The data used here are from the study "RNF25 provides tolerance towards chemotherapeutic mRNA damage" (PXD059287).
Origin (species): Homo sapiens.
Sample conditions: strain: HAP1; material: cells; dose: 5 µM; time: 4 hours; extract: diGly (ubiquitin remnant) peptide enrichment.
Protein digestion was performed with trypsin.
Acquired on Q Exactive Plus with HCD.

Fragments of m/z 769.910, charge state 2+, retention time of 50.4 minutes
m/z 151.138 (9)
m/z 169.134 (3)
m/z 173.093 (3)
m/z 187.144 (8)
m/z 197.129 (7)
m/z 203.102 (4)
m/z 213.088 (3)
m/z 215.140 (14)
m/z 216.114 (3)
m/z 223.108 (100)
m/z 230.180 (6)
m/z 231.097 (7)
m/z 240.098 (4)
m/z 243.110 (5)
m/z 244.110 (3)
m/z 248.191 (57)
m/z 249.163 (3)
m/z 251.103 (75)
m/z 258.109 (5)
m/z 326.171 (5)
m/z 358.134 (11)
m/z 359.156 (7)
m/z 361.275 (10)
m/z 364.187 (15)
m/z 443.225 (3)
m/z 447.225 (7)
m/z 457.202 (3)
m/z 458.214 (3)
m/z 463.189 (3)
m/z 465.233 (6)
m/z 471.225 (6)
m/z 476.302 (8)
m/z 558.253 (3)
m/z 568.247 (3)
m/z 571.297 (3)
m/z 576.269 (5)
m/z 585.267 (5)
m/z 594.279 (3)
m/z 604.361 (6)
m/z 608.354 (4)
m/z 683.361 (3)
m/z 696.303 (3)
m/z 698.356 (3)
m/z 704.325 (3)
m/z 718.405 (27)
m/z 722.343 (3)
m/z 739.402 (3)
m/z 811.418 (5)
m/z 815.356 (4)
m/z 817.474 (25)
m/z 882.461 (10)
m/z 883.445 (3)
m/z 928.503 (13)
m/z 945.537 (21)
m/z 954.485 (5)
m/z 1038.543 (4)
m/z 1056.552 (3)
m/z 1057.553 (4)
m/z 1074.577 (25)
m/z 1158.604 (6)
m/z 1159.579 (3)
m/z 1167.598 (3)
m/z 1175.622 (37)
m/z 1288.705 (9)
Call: SYLTEQVNQDLPK[+4.0251] 90%
Backbone bonds with an ion: 11 of 12 | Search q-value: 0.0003 | Species: Homo sapiens | Measured neutral mass: 1537.805 Da
Annotation: y1 151.138 | y2 248.191 | y3 361.275 | y4 476.302 | y5 604.361 | y6 718.405 | y7 817.474 | y8 945.537 | y9 1074.577 | y10 1175.622 | y11 1288.705 | b2 251.103 | b3 364.187 | b4 465.233 | b5 594.279 | b6 722.343 | y2-H2O 230.180 | y8-NH3 928.503 | y9-NH3 1057.553 | y10-NH3 1158.604 | b4-H2O 447.225 | b5-H2O 576.269 | b6-H2O 704.325 | a2 223.108 | internal-LT-CO 187.144 | internal-LT-H2O 197.129 | internal-TE-CO 203.102 | internal-TE-H2O 213.088 | internal-LT 215.140 | internal-TE 231.097 | internal-EQ-H2O 240.098 | internal-NQ 243.110 | internal-EQ 258.109 | internal-DLP 326.171 | internal-NQD 358.134 | internal-TEQ 359.156 | internal-VNQD 457.202